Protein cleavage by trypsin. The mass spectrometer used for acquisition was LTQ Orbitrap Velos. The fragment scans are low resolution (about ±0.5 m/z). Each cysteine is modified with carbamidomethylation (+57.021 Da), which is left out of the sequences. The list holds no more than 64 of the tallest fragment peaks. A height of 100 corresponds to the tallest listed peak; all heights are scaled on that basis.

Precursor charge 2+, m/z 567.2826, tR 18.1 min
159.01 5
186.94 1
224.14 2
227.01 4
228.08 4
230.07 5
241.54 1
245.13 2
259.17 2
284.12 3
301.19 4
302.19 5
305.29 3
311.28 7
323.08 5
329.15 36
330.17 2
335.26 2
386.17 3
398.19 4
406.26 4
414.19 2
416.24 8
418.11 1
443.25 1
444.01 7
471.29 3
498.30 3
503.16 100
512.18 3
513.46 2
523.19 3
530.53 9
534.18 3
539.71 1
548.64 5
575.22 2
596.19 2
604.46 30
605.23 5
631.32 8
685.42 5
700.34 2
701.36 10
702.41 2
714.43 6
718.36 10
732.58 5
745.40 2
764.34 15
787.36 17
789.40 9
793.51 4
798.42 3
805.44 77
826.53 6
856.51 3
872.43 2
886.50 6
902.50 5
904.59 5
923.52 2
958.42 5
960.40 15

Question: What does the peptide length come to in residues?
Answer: Length: 12 residues.

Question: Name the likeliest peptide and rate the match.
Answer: SAAVSNTPSGSR
Estimated confidence: near certain
Alternative assignments: none

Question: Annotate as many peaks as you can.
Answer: y(4)+ at 406.26 | y(5)+ at 503.16 | y(6)+ at 604.46 | y(7)+ at 718.36 | y(8)+ at 805.44 | y(9)+ at 904.59 | b(2)+ at 159.01 | b(3)+ at 230.07 | b(4)+ at 329.15 | b(5)+ at 416.24 | b(6)+ at 530.53 | b(7)+ at 631.32 | b(10)+ at 872.43 | y(2)-NH3+ at 245.13 | y(3)-NH3+ at 302.19 | y(7)-NH3+ at 701.36 | y(9)-H2O+ at 886.50 | y(10)-NH3+ at 958.42 | b(4)-H2O+ at 311.28 | b(5)-H2O+ at 398.19 | b(6)-H2O+ at 512.18 | b(9)-NH3+ at 798.42 | y(8)-H2O+ or a(9)+ at 787.36 | y(7)-NH3+ isotope at 702.41

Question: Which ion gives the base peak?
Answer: The peak at m/z 503.16 belongs to y(5)+, i.e. the last 5 residues (PSGSR), charge 1+.

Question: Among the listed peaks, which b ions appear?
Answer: b2, b3, b4, b5, b6, b7 and b10.

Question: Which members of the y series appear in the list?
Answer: y4, y5, y6, y7, y8 and y9.